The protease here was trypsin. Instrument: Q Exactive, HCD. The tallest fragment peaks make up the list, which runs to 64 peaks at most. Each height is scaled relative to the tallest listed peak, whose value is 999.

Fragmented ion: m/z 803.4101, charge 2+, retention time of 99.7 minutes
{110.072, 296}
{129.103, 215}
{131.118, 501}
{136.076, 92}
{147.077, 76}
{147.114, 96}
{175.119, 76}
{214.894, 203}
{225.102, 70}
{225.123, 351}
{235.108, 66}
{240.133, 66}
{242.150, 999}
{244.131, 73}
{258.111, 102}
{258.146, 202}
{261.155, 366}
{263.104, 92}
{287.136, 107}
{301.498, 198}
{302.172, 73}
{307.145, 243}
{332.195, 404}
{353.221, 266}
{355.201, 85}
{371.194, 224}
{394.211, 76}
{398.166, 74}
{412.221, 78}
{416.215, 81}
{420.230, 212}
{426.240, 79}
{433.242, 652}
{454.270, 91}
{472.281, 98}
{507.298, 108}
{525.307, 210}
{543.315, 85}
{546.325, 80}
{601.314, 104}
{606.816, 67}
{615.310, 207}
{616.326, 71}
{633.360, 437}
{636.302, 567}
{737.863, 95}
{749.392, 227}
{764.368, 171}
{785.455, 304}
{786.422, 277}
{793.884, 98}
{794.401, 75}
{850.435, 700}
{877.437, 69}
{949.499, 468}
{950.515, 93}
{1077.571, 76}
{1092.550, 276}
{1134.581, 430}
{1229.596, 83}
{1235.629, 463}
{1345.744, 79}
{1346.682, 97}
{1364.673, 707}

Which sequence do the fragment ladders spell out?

Taking the precursor at m/z 803.4101 with its charge of 2+, we get a neutral mass of 1604.806 Da.

The y-ion series, read from the C-terminus, with a start of 19.018 (water plus a proton):
y1 147.114: +128.096 = K
y2 307.145: +160.031 = C(+57.02)
y3 420.230: +113.085 = L/I
y5 636.302: +216.072 = tentatively D + T, or E + S, order unknown
y6 749.392: +113.090 = L/I
y7 850.435: +101.043 = T
y8 949.499: +99.064 = V
y9 1077.571: +128.072 = Q
y10 1134.581: +57.010 = G
y11 1235.629: +101.048 = T
y12 1364.673: +129.044 = E
Difference between MH+ and the last y ion: 241.14 = tentatively L/I + Q, order unknown

Here is the b series, read from the N-terminus and starting from a proton (1.007):
b2 242.150: +241.143 = tentatively L/I + Q, order unknown
b3 371.194: +129.044 = E

Putting the steps together: [241.143]ETGQVTL[216.072]LC(cam)K. This is not a full sequence. Leu and Ile weigh the same, so both are written L.

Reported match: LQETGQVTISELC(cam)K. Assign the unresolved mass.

Gap 241.143 -> LQ (241.143)
Gap 216.072 -> SE (216.075)
The peptide's calculated mass is 1604.808 Da.

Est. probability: 99%
Fragment matches: 129.10 -> y1-H2O, 147.11 -> y1, 225.12 -> b2-NH3, 242.15 -> b2, 258.11 -> internal QE, 287.14 -> internal TGQ, 302.17 -> internal TIS, 307.15 -> y2, 371.19 -> b3, 420.23 -> y3, 636.30 -> y5, 737.86 -> y13-H2O^2, 749.39 -> y6, 794.40 -> prec-H2O^2, 850.44 -> y7, 949.50 -> y8, 1077.57 -> y9, 1134.58 -> y10, 1235.63 -> y11, 1346.68 -> y12-H2O, 1364.67 -> y12